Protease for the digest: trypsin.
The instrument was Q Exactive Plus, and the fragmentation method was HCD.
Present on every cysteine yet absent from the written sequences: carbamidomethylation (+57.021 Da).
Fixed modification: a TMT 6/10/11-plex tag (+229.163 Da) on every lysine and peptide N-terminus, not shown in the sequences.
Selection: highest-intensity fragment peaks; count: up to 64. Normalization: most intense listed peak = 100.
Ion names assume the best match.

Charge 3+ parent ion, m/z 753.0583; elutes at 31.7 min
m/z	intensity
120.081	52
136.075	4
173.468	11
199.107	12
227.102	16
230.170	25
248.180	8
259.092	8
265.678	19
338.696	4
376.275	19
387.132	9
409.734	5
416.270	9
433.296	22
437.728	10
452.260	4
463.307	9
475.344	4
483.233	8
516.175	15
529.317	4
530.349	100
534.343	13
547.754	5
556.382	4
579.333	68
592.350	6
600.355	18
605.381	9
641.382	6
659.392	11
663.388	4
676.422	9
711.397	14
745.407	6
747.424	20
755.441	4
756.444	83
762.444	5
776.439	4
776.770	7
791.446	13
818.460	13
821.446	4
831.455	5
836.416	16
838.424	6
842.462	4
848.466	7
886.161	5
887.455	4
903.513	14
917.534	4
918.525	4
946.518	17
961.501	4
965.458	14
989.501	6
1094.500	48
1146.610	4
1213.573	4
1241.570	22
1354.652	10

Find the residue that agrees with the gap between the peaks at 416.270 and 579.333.
Between the peaks lies a gap of 163.063, matching tyrosine (Y), for which the residue mass is 163.063.

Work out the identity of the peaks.
| m/z | ion |
|---|---|
| 120.081 | immonium F |
| 136.075 | immonium Y |
| 199.107 | int. PE-28 |
| 227.102 | int. PE |
| 230.170 | tag ion |
| 259.092 | int. EE |
| 265.678 | y3(2+) |
| 376.275 | y1 |
| 387.132 | int. PCE |
| 416.270 | b2 |
| 433.296 | y2 |
| 452.260 | y6(2+) |
| 516.175 | int. PCEE |
| 530.349 | y3 |
| 579.333 | b3 |
| 641.382 | y4-18 |
| 659.392 | y4 |
| 756.444 | y5 |
| 836.416 | b5 |
| 903.513 | y6 |
| 965.458 | b6 |
| 1094.500 | b7 |
| 1213.573 | a8 |
| 1241.570 | b8 |
| 1354.652 | b9 |

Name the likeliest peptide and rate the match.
{"SVYPCEEFLFPEPGK": 0.99}